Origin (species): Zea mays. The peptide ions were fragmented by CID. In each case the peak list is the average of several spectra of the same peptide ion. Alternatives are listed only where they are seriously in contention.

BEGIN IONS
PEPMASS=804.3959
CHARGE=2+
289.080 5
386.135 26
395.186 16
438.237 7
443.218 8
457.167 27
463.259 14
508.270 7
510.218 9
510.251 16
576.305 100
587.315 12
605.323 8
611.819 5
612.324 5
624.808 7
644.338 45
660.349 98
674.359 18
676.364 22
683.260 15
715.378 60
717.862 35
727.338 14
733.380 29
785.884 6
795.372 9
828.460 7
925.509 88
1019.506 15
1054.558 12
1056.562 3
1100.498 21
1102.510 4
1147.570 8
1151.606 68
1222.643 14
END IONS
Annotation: 587.315 y6, 644.338 y7 +G, 715.378 y8 +A, 828.460 y9 +I, 925.509 y10 +P, 463.259 y10++, 1054.558 y11 +E, 1151.606 y12 +P, 576.305 y12++, 1222.643 y13 +A, 611.819 y13++, 660.349 y14++ +P, 717.862 y15++ +D, 289.080 b2 +[Acetyl]-MD, 386.135 b3 +P, 457.167 b4 +A, 683.260 b6 +PE, 795.372 precursor-H2O++, 395.186 PAPE internal, 508.270 PEPIA internal, 605.323 PAPEPI internal, 612.324 y13++ 13C
First choice: [Acetyl]-MDPAPEPIAGGGGLQR (99%)
Modifications: acetylation on the N-terminus
Elemental formula: C68H110N20O23S
Intensity explained: 78%
Residues whose order the peaks leave open: G11-R16